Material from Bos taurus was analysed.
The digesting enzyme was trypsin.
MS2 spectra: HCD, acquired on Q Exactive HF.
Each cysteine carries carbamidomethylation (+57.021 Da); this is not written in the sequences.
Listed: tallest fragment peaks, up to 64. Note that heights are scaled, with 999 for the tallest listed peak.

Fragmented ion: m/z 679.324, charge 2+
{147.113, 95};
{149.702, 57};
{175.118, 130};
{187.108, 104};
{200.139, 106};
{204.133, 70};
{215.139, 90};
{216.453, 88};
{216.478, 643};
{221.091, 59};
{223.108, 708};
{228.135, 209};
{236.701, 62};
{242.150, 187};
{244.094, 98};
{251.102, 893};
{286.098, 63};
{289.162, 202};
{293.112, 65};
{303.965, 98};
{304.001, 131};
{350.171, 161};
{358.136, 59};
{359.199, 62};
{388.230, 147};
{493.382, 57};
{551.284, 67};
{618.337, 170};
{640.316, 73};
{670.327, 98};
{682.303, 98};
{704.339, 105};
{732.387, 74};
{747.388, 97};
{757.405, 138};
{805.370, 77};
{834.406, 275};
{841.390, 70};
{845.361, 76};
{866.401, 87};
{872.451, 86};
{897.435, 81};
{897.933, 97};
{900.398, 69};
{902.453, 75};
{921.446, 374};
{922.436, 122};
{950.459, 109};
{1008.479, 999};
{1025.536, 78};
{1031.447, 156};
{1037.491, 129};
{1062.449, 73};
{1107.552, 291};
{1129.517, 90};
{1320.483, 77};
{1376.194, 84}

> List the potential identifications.
#1 SYVSSSEMVVGGR 0.99

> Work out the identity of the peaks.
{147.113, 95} [?];
{149.702, 57} [?];
{175.118, 130} [y1];
{187.108, 104} [VS internal];
{200.139, 106} [?];
{204.133, 70} [?];
{215.139, 90} [?];
{216.453, 88} [?];
{216.478, 643} [?];
{221.091, 59} [?];
{223.108, 708} [a2];
{228.135, 209} [?];
{236.701, 62} [?];
{242.150, 187} [?];
{244.094, 98} [?];
{251.102, 893} [b2];
{286.098, 63} [?];
{289.162, 202} [y3];
{293.112, 65} [?];
{303.965, 98} [?];
{304.001, 131} [?];
{350.171, 161} [b3];
{358.136, 59} [?];
{359.199, 62} [?];
{388.230, 147} [y4];
{493.382, 57} [?];
{551.284, 67} [?];
{618.337, 170} [y6];
{640.316, 73} [?];
{670.327, 98} [?];
{682.303, 98} [?];
{704.339, 105} [?];
{732.387, 74} [?];
{747.388, 97} [y7];
{757.405, 138} [?];
{805.370, 77} [?];
{834.406, 275} [y8];
{841.390, 70} [?];
{845.361, 76} [?];
{866.401, 87} [?];
{872.451, 86} [?];
{897.435, 81} [?];
{897.933, 97} [?];
{900.398, 69} [?];
{902.453, 75} [?];
{921.446, 374} [y9];
{922.436, 122} [?];
{950.459, 109} [?];
{1008.479, 999} [y10];
{1025.536, 78} [?];
{1031.447, 156} [?];
{1037.491, 129} [?];
{1062.449, 73} [?];
{1107.552, 291} [y11];
{1129.517, 90} [?];
{1320.483, 77} [?];
{1376.194, 84} [?]

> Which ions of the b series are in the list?
b2 and b3.

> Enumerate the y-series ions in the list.
y1, y3, y4, y6, y7, y8, y9, y10 and y11.

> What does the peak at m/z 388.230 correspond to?
It is y4 at m/z 388.230: the last 4 residues (VGGR), charge 1+.

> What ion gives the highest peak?
At m/z 1008.479: y10, corresponding to the last 10 residues (SSSEMVVGGR), charge 1+.